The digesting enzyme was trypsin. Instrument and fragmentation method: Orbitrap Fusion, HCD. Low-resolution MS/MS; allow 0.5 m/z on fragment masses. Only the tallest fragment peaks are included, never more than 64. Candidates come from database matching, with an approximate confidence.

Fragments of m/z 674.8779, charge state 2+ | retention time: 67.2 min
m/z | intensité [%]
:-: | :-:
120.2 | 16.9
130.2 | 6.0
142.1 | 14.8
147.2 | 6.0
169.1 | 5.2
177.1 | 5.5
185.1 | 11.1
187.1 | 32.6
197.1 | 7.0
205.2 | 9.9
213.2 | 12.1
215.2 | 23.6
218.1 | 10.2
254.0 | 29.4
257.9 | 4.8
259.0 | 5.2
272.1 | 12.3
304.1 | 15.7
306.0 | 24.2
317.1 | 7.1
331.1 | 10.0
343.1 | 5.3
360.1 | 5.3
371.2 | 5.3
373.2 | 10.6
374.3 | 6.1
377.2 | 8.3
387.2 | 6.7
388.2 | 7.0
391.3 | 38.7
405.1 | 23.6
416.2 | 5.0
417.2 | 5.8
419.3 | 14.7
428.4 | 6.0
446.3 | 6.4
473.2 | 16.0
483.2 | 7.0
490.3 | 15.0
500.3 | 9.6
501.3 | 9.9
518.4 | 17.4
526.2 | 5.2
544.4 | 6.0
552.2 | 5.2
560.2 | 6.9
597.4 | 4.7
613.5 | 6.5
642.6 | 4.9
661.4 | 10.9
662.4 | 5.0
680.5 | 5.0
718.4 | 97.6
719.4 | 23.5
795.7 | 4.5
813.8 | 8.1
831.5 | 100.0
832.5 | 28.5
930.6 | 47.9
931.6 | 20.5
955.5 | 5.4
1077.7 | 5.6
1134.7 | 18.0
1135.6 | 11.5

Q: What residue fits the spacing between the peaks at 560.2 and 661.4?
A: The spacing of 101.2 matches threonine (T), whose residue mass is 101.0.

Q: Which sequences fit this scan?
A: LTGFVLGTNDLAK [0.99]

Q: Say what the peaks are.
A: Imm-F (120.2), y1-NH3 (130.2), y1 (147.2), a2 (187.1), b2-H2O (197.1), b2 (215.2), y2 (218.1), b3-H2O (254.0), b3 (272.1), a4 (391.3), y8^2 (416.2), b4 (419.3), y4-H2O (428.4), y4 (446.3), a5 (490.3), b5-H2O (500.3), b5-NH3 (501.3), b5 (518.4), y5 (560.2), b6-H2O (613.5), y6 (661.4), y6+i (662.4), y7 (718.4), y7+i (719.4), y8 (831.5), y8+i (832.5), y9 (930.6), y9+i (931.6), y10 (1077.7), y11 (1134.7), y11+i (1135.6)

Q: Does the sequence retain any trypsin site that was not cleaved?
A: No missed sites.

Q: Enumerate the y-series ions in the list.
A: y1, y2, y4, y5, y6, y7, y8, y9, y10 and y11.

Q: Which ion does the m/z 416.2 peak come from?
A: Peak m/z 416.2 -> y8^2: the last 8 residues (LGTNDLAK), charge 2+.